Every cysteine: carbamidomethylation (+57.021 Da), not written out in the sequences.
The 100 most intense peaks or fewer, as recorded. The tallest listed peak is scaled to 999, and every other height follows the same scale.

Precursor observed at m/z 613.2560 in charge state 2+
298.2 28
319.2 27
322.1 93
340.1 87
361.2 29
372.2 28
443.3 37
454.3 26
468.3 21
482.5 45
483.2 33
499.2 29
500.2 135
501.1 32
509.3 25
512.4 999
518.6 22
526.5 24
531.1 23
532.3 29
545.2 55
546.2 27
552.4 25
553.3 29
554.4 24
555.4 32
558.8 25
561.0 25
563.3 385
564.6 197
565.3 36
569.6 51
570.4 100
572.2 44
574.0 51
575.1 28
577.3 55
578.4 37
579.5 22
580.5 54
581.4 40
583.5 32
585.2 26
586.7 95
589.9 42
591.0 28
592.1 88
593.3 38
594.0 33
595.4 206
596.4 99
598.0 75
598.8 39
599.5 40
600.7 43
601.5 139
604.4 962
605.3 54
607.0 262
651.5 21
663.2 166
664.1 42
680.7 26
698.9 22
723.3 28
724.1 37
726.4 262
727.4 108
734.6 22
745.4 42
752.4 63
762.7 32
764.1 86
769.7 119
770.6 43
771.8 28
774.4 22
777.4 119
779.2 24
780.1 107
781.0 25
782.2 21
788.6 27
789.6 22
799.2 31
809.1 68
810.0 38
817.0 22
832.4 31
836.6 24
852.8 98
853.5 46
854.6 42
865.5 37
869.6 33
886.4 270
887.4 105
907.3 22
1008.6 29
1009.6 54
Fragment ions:
319.2: y3+ +SGR
563.3: y5+ +PF
726.4: y6+ +Y
886.4: y7+ +C
512.4: y8++ +H
340.1: b3+ +SDH
500.2: b4+ +C
663.2: b5+ +Y
907.3: b7+ +PF
545.2: y5-H2O+
322.1: b3-H2O+
604.4: parent-H2O++
501.1: b4+ M+1
664.1: b5+ M+1
727.4: y6+ M+1
887.4: y7+ M+1
Interpretation: SDHCYPFSGR
Conf.: 99%
Mods: only the fixed ones; Elemental formula: C52H72N16O17S; Matched intensity: 48%; Bonds covered: 5 of 9; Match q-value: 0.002; Protein: Tubulointerstitial nephritis antigen-like (TINAGL1, Q9GZM7); Precursor neutral mass: 1224.497 Da

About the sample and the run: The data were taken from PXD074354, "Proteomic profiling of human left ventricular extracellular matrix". The biological material was derived from Homo sapiens. Digestion protease: trypsin. Measured on LTQ Orbitrap (CID). Fragments were measured at unit resolution, so match them within 0.5 m/z.